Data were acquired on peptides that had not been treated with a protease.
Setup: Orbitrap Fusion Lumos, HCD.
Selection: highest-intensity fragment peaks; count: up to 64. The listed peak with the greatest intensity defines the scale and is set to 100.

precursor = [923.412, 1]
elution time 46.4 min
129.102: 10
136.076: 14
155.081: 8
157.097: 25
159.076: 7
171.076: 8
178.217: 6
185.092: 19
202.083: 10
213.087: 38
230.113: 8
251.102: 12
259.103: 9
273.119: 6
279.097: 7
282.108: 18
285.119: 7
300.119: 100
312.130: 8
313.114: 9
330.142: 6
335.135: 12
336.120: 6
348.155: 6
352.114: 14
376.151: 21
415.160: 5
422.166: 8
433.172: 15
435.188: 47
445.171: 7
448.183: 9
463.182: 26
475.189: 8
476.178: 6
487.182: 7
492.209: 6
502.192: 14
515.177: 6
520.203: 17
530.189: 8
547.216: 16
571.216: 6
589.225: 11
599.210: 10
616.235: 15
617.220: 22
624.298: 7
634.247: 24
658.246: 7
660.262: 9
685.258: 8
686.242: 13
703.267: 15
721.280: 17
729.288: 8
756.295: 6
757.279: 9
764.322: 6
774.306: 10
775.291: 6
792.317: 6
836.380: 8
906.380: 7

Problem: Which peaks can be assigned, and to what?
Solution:
  136.076 Y immonium
  157.097 a2
  159.076 internal SA
  185.092 b2
  202.083 internal NS
  213.087 internal PD
  251.102 internal DY-CO
  259.103 internal GNS
  273.119 internal NSA
  279.097 internal DY
  300.119 b3
  330.142 internal GNSA
  335.135 internal YGN
  336.120 internal DYG
  376.151 internal PDY
  422.166 internal YGNS
  433.172 internal PDYG
  435.188 a4
  445.171 b4-H2O
  463.182 b4
  492.209 a5
  502.192 b5-H2O
  520.203 b5
  547.216 internal PDYGN
  616.235 b6-H2O
  617.220 b6-NH3
  624.298 y6
  634.247 b6
  703.267 b7-H2O
  721.280 b7
  764.322 a8
  774.306 b8-H2O
  775.291 b8-NH3
  792.317 b8
  836.380 y8
  906.380 parent-NH3

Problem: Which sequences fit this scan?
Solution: SPDYGNSAL
Confidence: 99%

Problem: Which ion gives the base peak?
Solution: m/z: 300.119 | Ion: b3 | Description: the first 3 residues (SPD), charge 1+

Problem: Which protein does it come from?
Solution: Nuclear mitotic apparatus protein 1 (NUMA1, Q14980), residues 1862 to 1870.

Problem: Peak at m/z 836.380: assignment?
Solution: The identity of the m/z 836.380 peak is y8: the last 8 residues (PDYGNSAL), charge 1+.

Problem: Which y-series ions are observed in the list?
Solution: y6 and y8.